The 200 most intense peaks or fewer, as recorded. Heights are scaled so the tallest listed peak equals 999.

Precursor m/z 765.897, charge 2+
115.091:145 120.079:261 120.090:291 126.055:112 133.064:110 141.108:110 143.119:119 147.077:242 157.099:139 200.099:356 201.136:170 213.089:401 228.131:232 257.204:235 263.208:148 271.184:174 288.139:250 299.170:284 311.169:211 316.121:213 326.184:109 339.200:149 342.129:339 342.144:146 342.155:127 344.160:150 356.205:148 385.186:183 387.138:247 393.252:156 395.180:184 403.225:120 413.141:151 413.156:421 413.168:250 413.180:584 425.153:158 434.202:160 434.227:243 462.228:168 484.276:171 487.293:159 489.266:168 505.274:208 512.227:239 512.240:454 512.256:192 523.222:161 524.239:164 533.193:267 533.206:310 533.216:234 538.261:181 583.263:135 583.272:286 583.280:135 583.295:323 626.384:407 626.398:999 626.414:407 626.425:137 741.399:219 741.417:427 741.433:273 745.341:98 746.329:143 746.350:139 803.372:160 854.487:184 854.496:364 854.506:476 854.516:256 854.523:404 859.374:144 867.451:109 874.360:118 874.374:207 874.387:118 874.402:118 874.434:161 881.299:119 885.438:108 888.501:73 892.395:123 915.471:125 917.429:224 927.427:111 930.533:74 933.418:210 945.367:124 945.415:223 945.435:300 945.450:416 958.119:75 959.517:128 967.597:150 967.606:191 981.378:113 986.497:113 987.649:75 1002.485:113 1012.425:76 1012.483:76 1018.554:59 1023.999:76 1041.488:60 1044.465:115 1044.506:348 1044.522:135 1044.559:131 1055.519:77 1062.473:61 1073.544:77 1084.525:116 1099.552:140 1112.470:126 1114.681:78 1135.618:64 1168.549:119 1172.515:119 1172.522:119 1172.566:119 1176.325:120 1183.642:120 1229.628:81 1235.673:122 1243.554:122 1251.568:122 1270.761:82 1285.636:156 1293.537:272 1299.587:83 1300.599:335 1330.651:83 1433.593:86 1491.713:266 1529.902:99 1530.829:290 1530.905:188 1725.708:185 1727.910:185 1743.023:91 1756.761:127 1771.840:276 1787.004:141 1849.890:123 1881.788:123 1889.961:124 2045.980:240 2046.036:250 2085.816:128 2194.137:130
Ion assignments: 487.293: y5, 213.089: b2, 342.129: b3, 413.168: b4, 512.240: b5, 583.272: b6, 746.329: b7, 803.372: b8, 874.402: b9, 945.435: b10, 1044.506: b11, 1172.566: b12, 1300.599: b14, 927.427: b10-18
Putative peptide: PDEAVAYGAAVQAGVL
Confidence: probable, 90%
Runners-up: -
Mods: none
Molecular formula: C68H107N17O23
Share of listed intensity explained: 12%
Cleavages seen: 12 of 15
Protein: Endoplasmic reticulum chaperone BiP (HSPA5, P11021)
Order not shown by the fragments: P1-D2, A13-G14, V15-L16

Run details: Sampled organism(s): Homo sapiens. Sample details: run type: fraction series; strain: IHW09090; material: HLA-homozygous B lymphoblastoid cells; medium: RPMI with 15% fetal bovine serum and sodium pyruvate; extract: HLA-DQ-bound peptides (SPVL3 antibody affinity eluate); fraction: RP-HPLC fraction 23. Digestion enzyme: none used. The mass spectrometer used for acquisition was TripleTOF 5600.